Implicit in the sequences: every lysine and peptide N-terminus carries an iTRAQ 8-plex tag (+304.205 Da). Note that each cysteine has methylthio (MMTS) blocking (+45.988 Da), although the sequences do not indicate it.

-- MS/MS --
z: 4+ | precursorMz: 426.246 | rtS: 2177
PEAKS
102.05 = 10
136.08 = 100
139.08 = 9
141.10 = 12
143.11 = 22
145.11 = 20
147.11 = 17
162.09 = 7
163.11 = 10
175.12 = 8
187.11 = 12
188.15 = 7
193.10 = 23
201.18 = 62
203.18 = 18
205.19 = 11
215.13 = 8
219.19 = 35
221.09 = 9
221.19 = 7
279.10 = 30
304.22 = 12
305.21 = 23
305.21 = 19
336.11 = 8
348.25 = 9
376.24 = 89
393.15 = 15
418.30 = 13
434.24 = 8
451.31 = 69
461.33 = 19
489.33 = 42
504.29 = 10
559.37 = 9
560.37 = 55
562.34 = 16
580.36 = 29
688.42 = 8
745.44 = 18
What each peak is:
- y1, 451.31
- y2, 580.36
- b1, 376.24
- b2, 489.33
- b3, 560.37
- b5, 688.42
- b6, 745.44
- y2-H2O, 562.34
- a1, 348.25
- a2, 461.33
- internal-YD, 279.10
- internal-GYD, 336.11
- imm. E, 102.05
- imm. Y, 136.08
- cleaved tag, 305.21
Peptide candidates: {"ALAAGGYDVEK": "secure"}
Modifications: only the fixed ones
Formula: C62[13C]14H124N18[15N]2O23
Calculated monoisotopic mass: 1700.9559 Da
Cleavages seen: 7 of 10
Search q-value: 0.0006
Residues whose order the peaks leave open: A4-G5, Y7-V9

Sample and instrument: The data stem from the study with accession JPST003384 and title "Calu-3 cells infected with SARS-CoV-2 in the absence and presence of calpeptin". Material from Homo sapiens was analysed. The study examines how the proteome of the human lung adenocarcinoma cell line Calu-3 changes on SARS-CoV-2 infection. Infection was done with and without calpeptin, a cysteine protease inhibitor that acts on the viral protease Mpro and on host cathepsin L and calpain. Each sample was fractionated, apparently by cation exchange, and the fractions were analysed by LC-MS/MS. Conditions of this sample: strain: Calu-3; material: cells. Digestion was done with trypsin. What were the spectra measured on? TripleTOF 5600.